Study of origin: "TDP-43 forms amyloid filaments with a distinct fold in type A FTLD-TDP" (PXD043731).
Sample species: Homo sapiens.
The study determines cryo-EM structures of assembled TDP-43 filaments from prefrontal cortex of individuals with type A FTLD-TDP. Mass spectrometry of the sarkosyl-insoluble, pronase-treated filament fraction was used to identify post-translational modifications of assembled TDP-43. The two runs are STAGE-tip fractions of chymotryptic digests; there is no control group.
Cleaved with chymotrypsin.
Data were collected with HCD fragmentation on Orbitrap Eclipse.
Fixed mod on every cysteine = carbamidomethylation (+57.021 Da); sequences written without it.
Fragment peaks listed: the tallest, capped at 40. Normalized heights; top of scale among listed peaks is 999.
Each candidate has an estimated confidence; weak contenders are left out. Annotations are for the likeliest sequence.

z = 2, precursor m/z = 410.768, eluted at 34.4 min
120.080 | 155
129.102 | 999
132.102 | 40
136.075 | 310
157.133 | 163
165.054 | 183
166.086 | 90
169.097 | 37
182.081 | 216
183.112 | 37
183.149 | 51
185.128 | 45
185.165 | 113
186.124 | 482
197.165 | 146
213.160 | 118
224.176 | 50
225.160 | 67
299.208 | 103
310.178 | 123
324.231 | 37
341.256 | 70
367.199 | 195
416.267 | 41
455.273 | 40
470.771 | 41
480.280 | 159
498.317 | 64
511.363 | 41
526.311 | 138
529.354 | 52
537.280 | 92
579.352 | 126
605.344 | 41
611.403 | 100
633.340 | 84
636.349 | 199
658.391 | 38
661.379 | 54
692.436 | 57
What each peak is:
mz,ion
182.081,y1
310.178,y2
367.199,y3
480.280,y4
579.352,y5
692.436,y6
341.256,b3
511.363,b5
224.176,b2-H2O
225.160,b2-NH3
324.231,b3-NH3
299.208,int LGK
136.075,immonium Y
Candidate: KLVLGKY
Match probability: 0.85
Competing matches: KIVGIKY (0.05)
Modifications: none | Share of listed intensity explained: 30% | Cleavages seen: 6 of 6